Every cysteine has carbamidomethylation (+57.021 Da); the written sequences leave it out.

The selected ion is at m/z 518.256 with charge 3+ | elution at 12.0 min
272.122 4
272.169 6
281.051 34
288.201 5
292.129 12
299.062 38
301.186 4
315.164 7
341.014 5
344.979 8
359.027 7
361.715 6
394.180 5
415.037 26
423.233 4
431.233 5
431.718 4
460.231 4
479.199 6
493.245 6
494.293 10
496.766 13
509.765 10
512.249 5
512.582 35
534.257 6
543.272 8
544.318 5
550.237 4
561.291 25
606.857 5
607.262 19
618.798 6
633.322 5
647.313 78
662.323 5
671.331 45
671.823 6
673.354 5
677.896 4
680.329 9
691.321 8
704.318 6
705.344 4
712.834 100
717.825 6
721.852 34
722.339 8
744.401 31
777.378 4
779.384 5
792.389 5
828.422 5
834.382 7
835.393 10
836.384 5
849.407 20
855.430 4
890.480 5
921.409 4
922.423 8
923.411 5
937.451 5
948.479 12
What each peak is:
y13(2+) 712.834
y12(2+) 647.313
prec-17(3+) 512.582
y10(2+) 561.291
y9(2+) 496.766
y11(2+) 618.798
y2 272.169
y13-17(2+) 704.318
prec-18(3+) 512.249
y8-17 828.422
y8(2+) 423.233
Peptide call: KMGDEFGTTTGRPR
Assignment confidence: confident
PTMs: none | Elemental formula: C64H105N21O22S | Theoretical neutral mass: 1551.7464 Da | Protein match: Adenylosuccinate synthetase (purA, Q1D936) | Protein's organism: Myxococcus xanthus | Neutral mass: 1551.746 Da | Order taken from the database: G7-R12, P13-R14

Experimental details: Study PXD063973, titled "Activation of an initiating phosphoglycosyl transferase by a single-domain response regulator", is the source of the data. Source species: Myxococcus xanthus DK 1622. Cells grown exponentially in 1% CTT broth; whole-cell SLS lysis, trypsin digest and DIA, or biotin labelling, streptavidin pull-down and on-bead digest with DDA; nanoLC C18, Orbitrap Exploris 480, HCD. Protease: trypsin. These are HCD spectra acquired on Orbitrap Exploris 480.